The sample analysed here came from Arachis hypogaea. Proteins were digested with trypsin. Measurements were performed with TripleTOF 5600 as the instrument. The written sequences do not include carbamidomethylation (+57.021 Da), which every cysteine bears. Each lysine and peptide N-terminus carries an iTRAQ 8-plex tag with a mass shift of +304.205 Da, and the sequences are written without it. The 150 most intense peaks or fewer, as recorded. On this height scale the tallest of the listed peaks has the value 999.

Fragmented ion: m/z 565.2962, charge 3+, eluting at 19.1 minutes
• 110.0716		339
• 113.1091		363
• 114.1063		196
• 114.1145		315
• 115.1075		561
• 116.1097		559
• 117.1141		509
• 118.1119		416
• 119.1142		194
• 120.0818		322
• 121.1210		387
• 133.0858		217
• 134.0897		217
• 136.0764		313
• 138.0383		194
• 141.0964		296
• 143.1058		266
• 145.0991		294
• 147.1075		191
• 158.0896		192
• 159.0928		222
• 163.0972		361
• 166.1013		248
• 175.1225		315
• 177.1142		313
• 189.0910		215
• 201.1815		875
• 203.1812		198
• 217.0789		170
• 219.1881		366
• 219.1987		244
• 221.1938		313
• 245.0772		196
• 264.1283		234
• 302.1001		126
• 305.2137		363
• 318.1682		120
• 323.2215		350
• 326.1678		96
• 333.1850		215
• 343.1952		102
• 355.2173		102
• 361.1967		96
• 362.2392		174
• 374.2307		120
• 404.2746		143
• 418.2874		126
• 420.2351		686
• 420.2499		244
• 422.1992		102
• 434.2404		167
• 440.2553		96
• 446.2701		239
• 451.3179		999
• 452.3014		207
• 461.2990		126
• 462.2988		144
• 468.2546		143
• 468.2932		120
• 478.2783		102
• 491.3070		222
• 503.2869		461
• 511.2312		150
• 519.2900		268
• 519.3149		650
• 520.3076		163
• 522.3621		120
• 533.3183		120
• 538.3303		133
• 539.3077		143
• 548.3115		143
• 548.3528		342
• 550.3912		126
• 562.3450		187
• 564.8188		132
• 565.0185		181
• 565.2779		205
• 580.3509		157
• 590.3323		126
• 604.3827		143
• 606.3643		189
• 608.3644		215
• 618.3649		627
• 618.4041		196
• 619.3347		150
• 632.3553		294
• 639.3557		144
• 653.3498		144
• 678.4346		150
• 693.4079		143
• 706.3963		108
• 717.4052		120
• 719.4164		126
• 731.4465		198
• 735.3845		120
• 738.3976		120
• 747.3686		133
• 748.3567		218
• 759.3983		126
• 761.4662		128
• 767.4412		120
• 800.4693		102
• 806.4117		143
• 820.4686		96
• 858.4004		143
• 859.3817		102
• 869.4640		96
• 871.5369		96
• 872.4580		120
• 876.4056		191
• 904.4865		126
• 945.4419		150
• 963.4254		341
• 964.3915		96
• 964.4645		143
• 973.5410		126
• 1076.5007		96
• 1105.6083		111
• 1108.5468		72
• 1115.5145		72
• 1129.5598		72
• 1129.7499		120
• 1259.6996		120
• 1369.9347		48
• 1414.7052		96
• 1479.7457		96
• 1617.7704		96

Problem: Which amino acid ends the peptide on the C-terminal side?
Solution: Arginine, written R.

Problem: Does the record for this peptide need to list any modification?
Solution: No modifications to list.

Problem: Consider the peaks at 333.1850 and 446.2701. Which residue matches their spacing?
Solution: The spacing of 113.0851 matches leucine or isoleucine (L/I), whose residue mass is 113.0841.

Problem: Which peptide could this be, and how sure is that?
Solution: DVVISEDEGISAR
Posterior probability: 0.99

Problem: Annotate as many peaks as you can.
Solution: tag reporter = 113.11, tag reporter = 114.11, tag reporter = 114.11, tag reporter = 115.11, tag reporter = 116.11, tag reporter = 117.11, tag reporter = 118.11, tag reporter = 119.11, tag reporter = 121.12, y1-NH3 = 158.09, y3 = 333.19, b1 = 420.24, y4 = 446.27, a2 = 491.31, y5 = 503.29, b2 = 519.31, b3 = 618.36, b4 = 731.45, y7 = 747.37, b5-H2O = 800.47, y8-H2O = 858.40, y8-NH3 = 859.38, y8 = 876.41, y9-H2O = 945.44, y9 = 963.43, y10 = 1076.50

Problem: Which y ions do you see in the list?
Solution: y3, y4, y5, y7, y8, y9 and y10.

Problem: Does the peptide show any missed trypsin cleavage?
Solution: No, none.

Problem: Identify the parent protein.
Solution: Alpha/beta hydrolase fold-3 domain-containing protein (Ahy_B08g092461, A0A444Y437), residues 55 to 67.

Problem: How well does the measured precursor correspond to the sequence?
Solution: Compared with the calculated m/z (565.3018), the error amounts to -10.0 ppm.